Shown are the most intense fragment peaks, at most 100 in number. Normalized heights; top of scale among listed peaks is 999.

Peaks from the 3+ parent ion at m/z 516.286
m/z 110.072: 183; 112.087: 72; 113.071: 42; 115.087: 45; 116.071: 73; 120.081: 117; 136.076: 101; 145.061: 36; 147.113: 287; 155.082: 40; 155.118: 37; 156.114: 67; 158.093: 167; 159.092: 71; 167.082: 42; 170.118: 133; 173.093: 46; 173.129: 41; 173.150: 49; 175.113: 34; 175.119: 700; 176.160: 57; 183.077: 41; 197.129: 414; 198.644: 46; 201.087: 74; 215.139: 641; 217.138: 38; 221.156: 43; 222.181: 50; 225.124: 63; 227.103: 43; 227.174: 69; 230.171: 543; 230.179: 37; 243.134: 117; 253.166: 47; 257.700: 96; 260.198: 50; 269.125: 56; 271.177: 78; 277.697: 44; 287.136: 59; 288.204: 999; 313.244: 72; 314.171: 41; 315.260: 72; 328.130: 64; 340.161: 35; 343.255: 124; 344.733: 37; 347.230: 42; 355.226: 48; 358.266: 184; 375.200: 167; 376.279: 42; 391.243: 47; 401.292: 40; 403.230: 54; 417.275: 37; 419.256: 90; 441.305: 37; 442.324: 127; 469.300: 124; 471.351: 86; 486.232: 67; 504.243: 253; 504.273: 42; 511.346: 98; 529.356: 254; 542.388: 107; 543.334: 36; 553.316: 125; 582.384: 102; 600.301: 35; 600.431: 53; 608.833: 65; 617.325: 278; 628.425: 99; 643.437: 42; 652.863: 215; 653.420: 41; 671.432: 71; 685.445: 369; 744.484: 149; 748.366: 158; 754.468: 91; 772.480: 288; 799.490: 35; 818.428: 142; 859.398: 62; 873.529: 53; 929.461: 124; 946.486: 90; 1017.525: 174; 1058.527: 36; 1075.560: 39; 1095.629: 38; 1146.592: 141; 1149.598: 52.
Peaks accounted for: 112.087 immonium R-NH3 | 158.093 y1-NH3 | 175.119 y1 | 227.174 b2-H2O++ | 230.171 cleaved tag | 287.136 y2-NH3 | 314.171 int. LAE | 375.200 y3 | 391.243 b5-H2O++ | 471.351 b2 | 486.232 y4-H2O | 504.243 y4 | 542.388 b3 | 600.301 y5-NH3 | 617.325 y5 | 643.437 a4 | 653.420 b4-H2O | 671.432 b4 | 748.366 y6 | 799.490 b5 | 859.398 y7-NH3
Suggested sequence: K(tmt)LAEQMLEAER (70%); or (tmt)-KLAEQMLEAER (30%)
These differ only in where the modification sits.
Source protein: Mitochondrial import inner membrane translocase subunit TIM50-C (ttm50, Q9W4V8)
Position in protein: 398-408
Species: Drosophila melanogaster
Precursor neutral mass: 1545.836 Da

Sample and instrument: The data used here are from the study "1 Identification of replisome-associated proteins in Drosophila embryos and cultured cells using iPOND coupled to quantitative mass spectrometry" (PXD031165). Taxon: Drosophila melanogaster. Conditions of this sample: extract: iPOND streptavidin pull-down of EdU-labelled nascent chromatin; multiplexed conditions: EdU pulse and thymidine chase replicates. Protease for the digest: trypsin. Peptide fragmentation: HCD.